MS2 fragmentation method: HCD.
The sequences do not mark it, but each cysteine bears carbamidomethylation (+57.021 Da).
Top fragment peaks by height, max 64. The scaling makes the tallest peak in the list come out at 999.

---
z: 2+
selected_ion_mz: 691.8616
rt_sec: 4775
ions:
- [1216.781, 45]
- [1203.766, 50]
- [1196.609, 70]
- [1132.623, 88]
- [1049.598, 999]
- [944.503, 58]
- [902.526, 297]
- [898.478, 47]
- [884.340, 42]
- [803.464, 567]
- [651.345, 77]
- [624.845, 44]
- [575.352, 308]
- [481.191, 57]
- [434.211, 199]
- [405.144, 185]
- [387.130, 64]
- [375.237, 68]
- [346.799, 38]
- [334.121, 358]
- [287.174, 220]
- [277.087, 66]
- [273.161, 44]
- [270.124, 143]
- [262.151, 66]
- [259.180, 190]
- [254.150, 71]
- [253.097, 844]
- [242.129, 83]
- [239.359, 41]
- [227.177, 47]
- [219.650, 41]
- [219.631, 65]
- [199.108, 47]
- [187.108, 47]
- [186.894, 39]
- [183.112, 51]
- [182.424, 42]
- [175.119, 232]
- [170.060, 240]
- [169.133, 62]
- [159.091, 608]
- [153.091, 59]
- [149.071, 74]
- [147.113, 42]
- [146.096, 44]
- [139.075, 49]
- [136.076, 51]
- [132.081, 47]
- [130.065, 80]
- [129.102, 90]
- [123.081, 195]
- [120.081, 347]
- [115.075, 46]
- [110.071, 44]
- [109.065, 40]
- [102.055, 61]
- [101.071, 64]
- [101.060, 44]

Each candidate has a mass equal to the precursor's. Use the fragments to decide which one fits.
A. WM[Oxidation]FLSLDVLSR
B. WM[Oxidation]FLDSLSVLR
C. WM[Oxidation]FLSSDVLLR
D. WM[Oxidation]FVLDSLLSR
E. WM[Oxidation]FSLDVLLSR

D - WM[Oxidation]FVLDSLLSR.

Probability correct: 99%
What each peak is:
175.119 y1
262.151 y2
375.237 y3
575.352 y5
803.464 y7
902.526 y8
1049.598 y9
334.121 b2
481.191 b3
270.124 b2-CH4SO
227.177 int(LL)
120.081 F immonium
159.091 W immonium